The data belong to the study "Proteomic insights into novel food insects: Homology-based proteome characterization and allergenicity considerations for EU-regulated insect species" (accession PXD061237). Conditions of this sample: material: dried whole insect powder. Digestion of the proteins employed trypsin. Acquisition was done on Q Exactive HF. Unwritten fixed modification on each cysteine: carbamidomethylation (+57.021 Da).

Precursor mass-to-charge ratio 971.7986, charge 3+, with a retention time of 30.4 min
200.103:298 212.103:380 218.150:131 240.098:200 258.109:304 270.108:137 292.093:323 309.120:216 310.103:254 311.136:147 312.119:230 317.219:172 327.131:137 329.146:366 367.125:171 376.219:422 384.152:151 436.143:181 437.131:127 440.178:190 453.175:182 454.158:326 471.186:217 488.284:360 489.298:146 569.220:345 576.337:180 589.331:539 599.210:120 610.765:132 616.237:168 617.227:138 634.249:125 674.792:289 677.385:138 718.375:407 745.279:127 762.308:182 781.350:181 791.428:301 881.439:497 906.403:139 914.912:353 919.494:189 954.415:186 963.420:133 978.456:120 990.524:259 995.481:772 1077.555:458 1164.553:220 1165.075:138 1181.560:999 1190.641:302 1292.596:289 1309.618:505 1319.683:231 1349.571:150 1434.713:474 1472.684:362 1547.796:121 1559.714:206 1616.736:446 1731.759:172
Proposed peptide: QAEQELSDAHEQLN(deam)ELSAQNTSISAAK (confident)
Modifications: deamidation on N14
Elemental formula: C119H193N35O50
Monoisotopic mass: 2912.3636 Da
Mass error: +3.6 ppm
Cleavages seen: 14 of 26
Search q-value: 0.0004
Protein match: Myosin heavy chain isoform L (Mhc, A0A1B1NJ80)
Neutral mass: 2912.374 Da
Residues whose order the peaks leave open: Q1-A2, Q4-Q12, S22-I23, S24-A25, A26-K27
Peak identities:
mz,ion
218.150,y2
376.219,y4
576.337,y6
677.385,y7
791.428,y8
919.494,y9
990.524,y10
1077.555,y11
1190.641,y12
1319.683,y13
1434.713,y14
1547.796,y15
200.103,b2
329.146,b3
311.136,b3-H2O
312.119,b3-NH3
440.178,b4-NH3
569.220,b5-NH3
954.415,b9-H2O
610.765,b11-H2O++
1349.571,b12-NH3
674.792,b12-H2O++
453.175,internal DAHE